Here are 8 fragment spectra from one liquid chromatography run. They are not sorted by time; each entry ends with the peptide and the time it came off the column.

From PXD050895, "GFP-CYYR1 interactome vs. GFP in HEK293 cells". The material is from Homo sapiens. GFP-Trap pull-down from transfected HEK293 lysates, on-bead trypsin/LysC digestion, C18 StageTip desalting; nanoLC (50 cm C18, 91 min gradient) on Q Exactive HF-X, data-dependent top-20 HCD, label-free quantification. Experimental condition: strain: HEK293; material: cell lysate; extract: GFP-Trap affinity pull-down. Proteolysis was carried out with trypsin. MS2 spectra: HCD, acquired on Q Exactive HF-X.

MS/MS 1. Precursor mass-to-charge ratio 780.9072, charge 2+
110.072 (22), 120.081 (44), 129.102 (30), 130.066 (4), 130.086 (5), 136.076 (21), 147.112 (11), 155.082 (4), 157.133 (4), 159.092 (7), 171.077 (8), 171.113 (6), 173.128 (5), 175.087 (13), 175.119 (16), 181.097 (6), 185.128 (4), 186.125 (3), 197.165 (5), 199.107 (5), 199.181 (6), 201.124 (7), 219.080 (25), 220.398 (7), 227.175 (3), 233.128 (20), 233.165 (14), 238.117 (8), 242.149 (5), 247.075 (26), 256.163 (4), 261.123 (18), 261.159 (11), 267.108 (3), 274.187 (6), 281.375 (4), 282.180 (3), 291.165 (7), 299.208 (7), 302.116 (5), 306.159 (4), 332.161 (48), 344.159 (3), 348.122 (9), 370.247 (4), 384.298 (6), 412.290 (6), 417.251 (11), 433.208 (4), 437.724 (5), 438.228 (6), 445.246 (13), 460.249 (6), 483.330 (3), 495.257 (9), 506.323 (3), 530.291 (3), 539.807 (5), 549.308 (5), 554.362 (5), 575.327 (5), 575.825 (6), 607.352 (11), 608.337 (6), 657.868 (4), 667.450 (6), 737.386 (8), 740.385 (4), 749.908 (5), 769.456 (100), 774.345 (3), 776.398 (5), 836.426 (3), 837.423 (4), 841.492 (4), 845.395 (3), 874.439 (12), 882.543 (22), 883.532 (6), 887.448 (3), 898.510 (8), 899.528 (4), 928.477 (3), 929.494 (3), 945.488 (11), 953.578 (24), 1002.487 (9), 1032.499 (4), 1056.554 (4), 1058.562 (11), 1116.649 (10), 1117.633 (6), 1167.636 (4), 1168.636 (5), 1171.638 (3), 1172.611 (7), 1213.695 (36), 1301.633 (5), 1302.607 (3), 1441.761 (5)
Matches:
#1 DMTPYALPVIGEVR	99%
Labelled peaks: 136.076 -> imm Y; 175.119 -> y1; 219.080 -> a2; 247.075 -> b2; 274.187 -> y2; 282.180 -> int. ALP; 332.161 -> int. PYA; 348.122 -> b3; 433.208 -> int. TPYA; 445.246 -> int. PYAL; 460.249 -> y4; 607.352 -> y11 2+; 657.868 -> y12 2+; 769.456 -> y7; 774.345 -> b7-H2O; 882.543 -> y8; 953.578 -> y9; 1116.649 -> y10; 1213.695 -> y11
Another precursor seems to contribute: KGLIAAICAGPTALLAHEIGFGSK, charge 3, m/z 780.10; its peaks: 147.112 -> y1; 186.125 -> b2; 291.165 -> y3; 299.208 -> b3; 412.290 -> b4; 483.330 -> b5; 495.257 -> y5; 608.337 -> y6; 667.450 -> b7; 737.386 -> y7; 841.492 -> b9; 874.439 -> y8; 1058.562 -> y10
RT: 86.5 min

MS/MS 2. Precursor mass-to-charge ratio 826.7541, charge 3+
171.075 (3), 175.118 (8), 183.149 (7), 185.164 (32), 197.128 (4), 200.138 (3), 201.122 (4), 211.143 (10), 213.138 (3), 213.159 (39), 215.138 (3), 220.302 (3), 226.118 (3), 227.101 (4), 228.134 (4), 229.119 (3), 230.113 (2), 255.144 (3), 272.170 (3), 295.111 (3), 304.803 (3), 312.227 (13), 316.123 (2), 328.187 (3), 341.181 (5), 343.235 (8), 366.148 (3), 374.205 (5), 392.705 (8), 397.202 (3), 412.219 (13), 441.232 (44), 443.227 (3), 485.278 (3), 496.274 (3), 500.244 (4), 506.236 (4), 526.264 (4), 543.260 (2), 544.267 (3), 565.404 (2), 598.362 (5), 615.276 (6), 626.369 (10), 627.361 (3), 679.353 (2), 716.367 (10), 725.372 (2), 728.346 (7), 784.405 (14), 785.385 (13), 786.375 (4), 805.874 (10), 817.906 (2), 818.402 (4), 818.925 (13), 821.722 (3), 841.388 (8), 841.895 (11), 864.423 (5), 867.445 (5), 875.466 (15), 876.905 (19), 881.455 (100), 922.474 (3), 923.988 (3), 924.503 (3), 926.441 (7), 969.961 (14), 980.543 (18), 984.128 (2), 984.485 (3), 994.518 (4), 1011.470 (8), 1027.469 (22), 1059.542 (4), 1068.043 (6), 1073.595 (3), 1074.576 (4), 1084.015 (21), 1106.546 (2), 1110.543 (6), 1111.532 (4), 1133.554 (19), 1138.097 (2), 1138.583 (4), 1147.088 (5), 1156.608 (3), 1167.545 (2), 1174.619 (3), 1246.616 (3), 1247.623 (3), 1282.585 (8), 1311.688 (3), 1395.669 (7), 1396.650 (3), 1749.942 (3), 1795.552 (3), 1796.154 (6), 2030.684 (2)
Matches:
#1 LVVIDSVAAPFRCEFDSQASAPR	99%
Labelled peaks: 175.118 -> y1; 185.164 -> a2; 213.159 -> b2; 230.113 -> int. ASA; 255.144 -> y2-NH3; 272.170 -> y2; 312.227 -> b3; 328.187 -> int. VID; 627.361 -> b6; 716.367 -> y7; 805.874 -> y14 2+; 841.388 -> y15 2+; 841.895 -> y15 2+ isotope; 876.905 -> y16 2+; 926.441 -> y17 2+; 969.961 -> y18 2+; 1027.469 -> y19 2+; 1084.015 -> y20 2+; 1133.554 -> y21 2+
Another precursor seems to contribute: REVDDLGPEVGDIKIIPLYSTLPPQQQQR, charge 4, m/z 826.94; its peaks: 500.244 -> b4; 784.405 -> y6; 881.455 -> y7; 1011.470 -> b9; 1110.543 -> b10; 1282.585 -> b12; 1395.669 -> b13; 1749.942 -> b16
RT: 78.4 min

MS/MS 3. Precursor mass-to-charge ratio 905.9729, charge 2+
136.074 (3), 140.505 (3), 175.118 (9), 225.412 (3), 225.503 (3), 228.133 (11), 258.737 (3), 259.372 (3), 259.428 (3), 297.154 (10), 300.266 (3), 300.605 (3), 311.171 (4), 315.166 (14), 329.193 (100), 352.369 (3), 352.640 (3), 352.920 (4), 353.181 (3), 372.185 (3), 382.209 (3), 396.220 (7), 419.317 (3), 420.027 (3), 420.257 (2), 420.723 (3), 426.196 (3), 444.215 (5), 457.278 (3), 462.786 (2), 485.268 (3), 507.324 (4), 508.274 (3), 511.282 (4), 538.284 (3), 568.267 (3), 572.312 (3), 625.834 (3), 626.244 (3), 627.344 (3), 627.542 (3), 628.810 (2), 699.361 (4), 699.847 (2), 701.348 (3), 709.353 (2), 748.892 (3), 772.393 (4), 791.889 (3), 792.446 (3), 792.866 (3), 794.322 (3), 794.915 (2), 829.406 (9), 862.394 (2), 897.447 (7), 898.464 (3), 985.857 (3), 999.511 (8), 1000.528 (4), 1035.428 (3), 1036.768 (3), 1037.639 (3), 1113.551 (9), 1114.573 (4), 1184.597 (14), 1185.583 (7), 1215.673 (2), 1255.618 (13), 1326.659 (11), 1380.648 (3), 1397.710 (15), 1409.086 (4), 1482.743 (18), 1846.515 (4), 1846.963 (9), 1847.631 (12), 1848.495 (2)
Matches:
#1 LNSVAAAANGLGAEKDPGR	99%
Labelled peaks: 175.118 -> y1; 228.133 -> b2; 297.154 -> b3-H2O; 315.166 -> b3; 329.193 -> y3; 372.185 -> int. NSVA; 396.220 -> b4-H2O; 444.215 -> y4; 457.278 -> a5; 485.268 -> b5; 572.312 -> y5; 627.344 -> b7; 699.361 -> y15 2+; 701.348 -> y6; 748.892 -> y16 2+; 772.393 -> y7; 829.406 -> y8; 897.447 -> precursor-NH3 2+; 999.511 -> y10; 1113.551 -> y11; 1184.597 -> y12; 1255.618 -> y13; 1326.659 -> y14; 1397.710 -> y15; 1482.743 -> b16
RT: 39.3 min

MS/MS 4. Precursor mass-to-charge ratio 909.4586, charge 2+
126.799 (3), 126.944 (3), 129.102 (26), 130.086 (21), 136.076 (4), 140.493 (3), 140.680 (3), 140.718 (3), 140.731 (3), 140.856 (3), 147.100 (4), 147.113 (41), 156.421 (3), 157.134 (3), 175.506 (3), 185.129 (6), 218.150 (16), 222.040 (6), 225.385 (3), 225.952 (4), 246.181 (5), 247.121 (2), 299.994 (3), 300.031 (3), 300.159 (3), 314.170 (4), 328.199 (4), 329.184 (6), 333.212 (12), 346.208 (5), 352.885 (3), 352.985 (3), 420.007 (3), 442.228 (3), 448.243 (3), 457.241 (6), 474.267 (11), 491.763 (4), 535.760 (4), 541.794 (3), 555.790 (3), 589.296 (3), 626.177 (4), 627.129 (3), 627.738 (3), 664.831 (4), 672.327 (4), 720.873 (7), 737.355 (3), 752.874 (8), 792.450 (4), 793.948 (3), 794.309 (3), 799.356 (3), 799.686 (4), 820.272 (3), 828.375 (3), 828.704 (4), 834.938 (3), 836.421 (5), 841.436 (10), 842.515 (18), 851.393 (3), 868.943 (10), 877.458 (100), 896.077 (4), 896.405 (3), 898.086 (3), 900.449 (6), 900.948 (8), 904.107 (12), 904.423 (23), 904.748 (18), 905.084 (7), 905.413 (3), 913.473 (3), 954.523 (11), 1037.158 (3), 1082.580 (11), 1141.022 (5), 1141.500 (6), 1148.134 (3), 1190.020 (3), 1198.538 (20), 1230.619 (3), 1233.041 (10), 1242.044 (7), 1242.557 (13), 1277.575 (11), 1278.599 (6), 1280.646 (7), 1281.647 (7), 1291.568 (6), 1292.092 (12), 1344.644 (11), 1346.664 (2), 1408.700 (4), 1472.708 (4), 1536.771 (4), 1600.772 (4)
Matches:
#1 IAELREELQM[Oxidation]DQQAK	99%
Labelled peaks: 129.102 -> y1-H2O; 130.086 -> y1-NH3; 147.113 -> y1; 157.134 -> a2; 185.129 -> b2; 218.150 -> y2; 314.170 -> b3; 328.199 -> y3-H2O; 329.184 -> y3-NH3; 346.208 -> y3; 457.241 -> y4-NH3; 474.267 -> y4; 541.794 -> b9 2+; 589.296 -> y5; 672.327 -> y6-CH4SO; 720.873 -> y12-CH4SO 2+; 752.874 -> y12 2+; 841.436 -> b7; 877.458 -> precursor-CH4SO 2+; 900.449 -> precursor-H2O 2+; 900.948 -> precursor-NH3 2+; 913.473 -> y8-CH4SO; 954.523 -> b8; 1082.580 -> b9; 1280.646 -> b11-CH4SO; 1281.647 -> b11-CH4SO isotope; 1344.644 -> b11; 1408.700 -> b12-CH4SO; 1472.708 -> b12; 1536.771 -> b13-CH4SO; 1600.772 -> b13
RT: 38.3 min

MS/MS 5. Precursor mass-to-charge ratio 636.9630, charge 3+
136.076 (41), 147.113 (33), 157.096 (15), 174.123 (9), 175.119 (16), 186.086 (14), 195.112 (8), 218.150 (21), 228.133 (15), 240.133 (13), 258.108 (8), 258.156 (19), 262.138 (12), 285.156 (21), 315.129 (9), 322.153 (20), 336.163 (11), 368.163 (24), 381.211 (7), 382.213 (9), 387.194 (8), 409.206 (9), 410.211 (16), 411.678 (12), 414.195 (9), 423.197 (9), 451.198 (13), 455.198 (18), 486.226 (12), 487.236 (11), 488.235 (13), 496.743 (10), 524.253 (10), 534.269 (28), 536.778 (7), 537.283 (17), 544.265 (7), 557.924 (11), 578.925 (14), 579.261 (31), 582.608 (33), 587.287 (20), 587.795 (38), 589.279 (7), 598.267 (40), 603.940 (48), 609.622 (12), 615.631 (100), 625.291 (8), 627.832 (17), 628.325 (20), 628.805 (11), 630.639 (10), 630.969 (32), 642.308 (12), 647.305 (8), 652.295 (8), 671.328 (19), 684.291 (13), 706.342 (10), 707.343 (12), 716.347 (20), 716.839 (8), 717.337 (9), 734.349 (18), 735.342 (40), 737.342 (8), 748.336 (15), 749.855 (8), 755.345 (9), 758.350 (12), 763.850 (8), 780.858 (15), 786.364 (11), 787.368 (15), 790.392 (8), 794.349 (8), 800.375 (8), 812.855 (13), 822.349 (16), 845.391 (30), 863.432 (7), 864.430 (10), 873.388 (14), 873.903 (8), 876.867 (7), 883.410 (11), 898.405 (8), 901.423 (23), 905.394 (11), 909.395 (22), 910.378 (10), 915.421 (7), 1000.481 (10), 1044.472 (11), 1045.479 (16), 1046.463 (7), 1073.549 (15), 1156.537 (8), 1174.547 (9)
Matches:
#1 VGQEKEETVSSHFEM[Oxidation]R	99%
Labelled peaks: 157.096 -> b2; 175.119 -> y1; 258.156 -> y2-CH4SO; 285.156 -> b3; 315.129 -> int. GQE; 322.153 -> y2; 336.163 -> b6 2+; 368.163 -> y5 2+; 387.194 -> y3-CH4SO; 411.678 -> y6 2+; 414.195 -> b4; 423.197 -> y7-CH4SO 2+; 451.198 -> y3; 455.198 -> y7 2+; 488.235 -> int. KEET; 544.265 -> b10 2+; 579.261 -> b11-NH3 2+; 598.267 -> y4; 603.940 -> y15 3+; 630.969 -> precursor-H2O 3+; 647.305 -> b12-H2O 2+; 652.295 -> y11-CH4SO 2+; 671.328 -> b6; 684.291 -> y11 2+; 716.347 -> y12-CH4SO 2+; 748.336 -> y12 2+; 758.350 -> y6-CH4SO; 780.858 -> y13-CH4SO 2+; 794.349 -> b14 2+; 800.375 -> b7; 812.855 -> y13 2+; 822.349 -> y6; 883.410 -> b8-H2O; 901.423 -> b8; 905.394 -> y15 2+; 909.395 -> y7; 1000.481 -> b9; 1156.537 -> b11-H2O; 1174.547 -> b11
RT: 25.4 min

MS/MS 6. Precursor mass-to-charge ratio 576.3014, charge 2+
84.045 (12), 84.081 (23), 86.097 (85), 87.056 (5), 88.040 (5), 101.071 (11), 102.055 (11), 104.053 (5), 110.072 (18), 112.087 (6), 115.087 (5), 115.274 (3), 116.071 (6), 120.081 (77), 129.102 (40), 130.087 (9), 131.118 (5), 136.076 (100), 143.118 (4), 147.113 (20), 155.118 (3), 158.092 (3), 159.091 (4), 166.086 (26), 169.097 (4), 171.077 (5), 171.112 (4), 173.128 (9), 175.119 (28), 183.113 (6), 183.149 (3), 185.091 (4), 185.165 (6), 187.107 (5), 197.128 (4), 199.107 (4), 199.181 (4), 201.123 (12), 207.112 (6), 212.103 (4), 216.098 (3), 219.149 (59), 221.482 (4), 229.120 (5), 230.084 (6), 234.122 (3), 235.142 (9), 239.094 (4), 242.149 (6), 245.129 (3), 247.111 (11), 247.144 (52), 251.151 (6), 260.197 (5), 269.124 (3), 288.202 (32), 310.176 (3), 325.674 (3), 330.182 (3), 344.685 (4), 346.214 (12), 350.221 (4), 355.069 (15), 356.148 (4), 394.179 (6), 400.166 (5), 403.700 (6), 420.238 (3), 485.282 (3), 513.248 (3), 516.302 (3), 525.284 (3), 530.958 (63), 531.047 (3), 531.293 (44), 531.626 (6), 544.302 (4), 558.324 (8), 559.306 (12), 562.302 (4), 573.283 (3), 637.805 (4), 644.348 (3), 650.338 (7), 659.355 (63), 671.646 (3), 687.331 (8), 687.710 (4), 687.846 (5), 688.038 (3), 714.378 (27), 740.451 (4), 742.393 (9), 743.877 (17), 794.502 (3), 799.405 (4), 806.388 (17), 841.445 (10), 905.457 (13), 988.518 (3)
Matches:
#1 VFVM[Oxidation]PNGMLK	99%
Labelled peaks: 84.081 -> imm K-NH3; 86.097 -> imm L/I; 87.056 -> imm N; 104.053 -> imm M; 120.081 -> imm F; 129.102 -> y1-H2O; 130.087 -> y1-NH3; 147.113 -> y1; 219.149 -> a2; 247.144 -> b2; 260.197 -> y2; 269.124 -> int. PNG; 330.182 -> y6 2+; 346.214 -> b3; 394.179 -> int. FVM[Oxidation]; 400.166 -> int. PNGM; 403.700 -> y7 2+; 513.248 -> int. PNGML; 544.302 -> precursor-CH4SO 2+; 562.302 -> y5; 659.355 -> y6; 742.393 -> y7-CH4SO; 806.388 -> y7; 905.457 -> y8
RT: 52.2 min

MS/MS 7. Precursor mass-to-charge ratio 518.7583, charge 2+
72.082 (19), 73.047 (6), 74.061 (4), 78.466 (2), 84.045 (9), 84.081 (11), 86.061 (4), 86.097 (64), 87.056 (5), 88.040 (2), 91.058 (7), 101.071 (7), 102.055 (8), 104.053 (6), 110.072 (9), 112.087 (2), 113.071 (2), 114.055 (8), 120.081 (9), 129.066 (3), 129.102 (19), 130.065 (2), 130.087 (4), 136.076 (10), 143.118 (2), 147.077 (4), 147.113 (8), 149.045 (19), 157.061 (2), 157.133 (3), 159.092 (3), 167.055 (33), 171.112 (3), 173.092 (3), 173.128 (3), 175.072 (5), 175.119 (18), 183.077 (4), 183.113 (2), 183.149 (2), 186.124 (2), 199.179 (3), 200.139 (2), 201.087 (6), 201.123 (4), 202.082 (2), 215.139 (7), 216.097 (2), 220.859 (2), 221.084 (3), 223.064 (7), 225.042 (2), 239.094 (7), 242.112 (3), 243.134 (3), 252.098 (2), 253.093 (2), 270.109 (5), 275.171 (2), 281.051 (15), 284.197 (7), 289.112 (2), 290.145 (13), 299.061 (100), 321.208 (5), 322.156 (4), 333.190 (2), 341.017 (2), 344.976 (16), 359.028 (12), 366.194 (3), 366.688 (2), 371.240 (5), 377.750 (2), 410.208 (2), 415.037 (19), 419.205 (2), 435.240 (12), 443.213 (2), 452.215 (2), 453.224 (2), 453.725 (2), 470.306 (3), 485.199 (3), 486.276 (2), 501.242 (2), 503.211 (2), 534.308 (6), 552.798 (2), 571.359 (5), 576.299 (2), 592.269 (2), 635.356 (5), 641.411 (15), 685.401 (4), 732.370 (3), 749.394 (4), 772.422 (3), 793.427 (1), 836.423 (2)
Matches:
#1 [Acetyl]-ASSNTVLM[Oxidation]R	99%
Labelled peaks: 72.082 -> imm V; 74.061 -> imm T; 86.061 -> a1; 86.097 -> imm L/I; 87.056 -> imm N; 104.053 -> imm M; 112.087 -> imm R-NH3; 114.055 -> b1; 173.092 -> a2; 175.119 -> y1; 183.077 -> b2-H2O; 201.087 -> b2; 270.109 -> b3-H2O; 322.156 -> y2; 366.194 -> y6-H2O 2+; 366.688 -> y6-NH3 2+; 371.240 -> y3-CH4SO; 410.208 -> y7-NH3 2+; 435.240 -> y3; 453.725 -> y8-NH3 2+; 470.306 -> y4-CH4SO; 485.199 -> b5-H2O; 503.211 -> b5; 534.308 -> y4; 571.359 -> y5-CH4SO; 635.356 -> y5; 685.401 -> y6-CH4SO; 732.370 -> y6-NH3; 749.394 -> y6; 836.423 -> y7
RT: 41.4 min

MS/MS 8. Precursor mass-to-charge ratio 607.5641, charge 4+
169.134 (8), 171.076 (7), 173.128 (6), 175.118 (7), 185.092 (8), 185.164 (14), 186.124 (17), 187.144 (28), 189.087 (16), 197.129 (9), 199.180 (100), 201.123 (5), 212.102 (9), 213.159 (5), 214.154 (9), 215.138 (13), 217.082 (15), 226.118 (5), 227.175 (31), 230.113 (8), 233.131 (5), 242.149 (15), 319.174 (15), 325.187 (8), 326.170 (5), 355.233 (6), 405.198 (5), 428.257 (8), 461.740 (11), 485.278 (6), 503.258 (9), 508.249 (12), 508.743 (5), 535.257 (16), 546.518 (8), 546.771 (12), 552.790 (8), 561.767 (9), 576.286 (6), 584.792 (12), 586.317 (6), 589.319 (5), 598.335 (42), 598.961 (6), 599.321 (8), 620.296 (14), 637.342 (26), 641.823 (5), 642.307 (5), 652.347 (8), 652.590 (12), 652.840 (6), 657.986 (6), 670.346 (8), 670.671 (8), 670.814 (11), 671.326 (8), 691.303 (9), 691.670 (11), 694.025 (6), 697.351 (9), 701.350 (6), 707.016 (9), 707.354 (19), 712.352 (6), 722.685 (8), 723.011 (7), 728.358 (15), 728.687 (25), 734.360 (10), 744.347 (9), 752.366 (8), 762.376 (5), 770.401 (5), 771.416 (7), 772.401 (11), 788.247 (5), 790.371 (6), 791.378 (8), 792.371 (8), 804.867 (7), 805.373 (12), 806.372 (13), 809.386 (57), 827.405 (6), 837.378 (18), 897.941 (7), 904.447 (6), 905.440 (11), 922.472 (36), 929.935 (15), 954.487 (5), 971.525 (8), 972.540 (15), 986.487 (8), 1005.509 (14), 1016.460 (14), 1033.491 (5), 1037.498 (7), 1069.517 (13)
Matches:
#1 LLQTIGKGEFGDVM[Oxidation]LGDYRGNK	99%
Labelled peaks: 186.124 -> int. GK; 187.144 -> int. TI-CO; 197.129 -> int. TI-H2O; 199.180 -> a2; 212.102 -> int. QT-H2O; 214.154 -> int. LQ-CO; 215.138 -> int. TI; 227.175 -> b2; 230.113 -> int. QT; 242.149 -> int. LQ; 319.174 -> y5 2+; 355.233 -> b3; 405.198 -> y7 2+; 461.740 -> y8 2+; 503.258 -> y9-CH4SO 2+; 535.257 -> y9 2+; 552.790 -> y10-CH4SO 2+; 576.286 -> y10-NH3 2+; 584.792 -> y10 2+; 620.296 -> y17 3+; 637.342 -> y5; 642.307 -> y11 2+; 657.986 -> y18 3+; 670.814 -> y12 2+; 691.670 -> y19 3+; 712.352 -> y13-CH4SO 2+; 734.360 -> y20 3+; 744.347 -> y13 2+; 752.366 -> y6; 791.378 -> y7-H2O; 792.371 -> y7-NH3; 809.386 -> y7; 837.378 -> y15 2+; 897.941 -> y17-CH4SO 2+; 905.440 -> y8-NH3; 922.472 -> y8; 929.935 -> y17 2+; 954.487 -> y18-CH4SO 2+; 986.487 -> y18 2+; 1005.509 -> y9-CH4SO; 1069.517 -> y9
RT: 56.8 min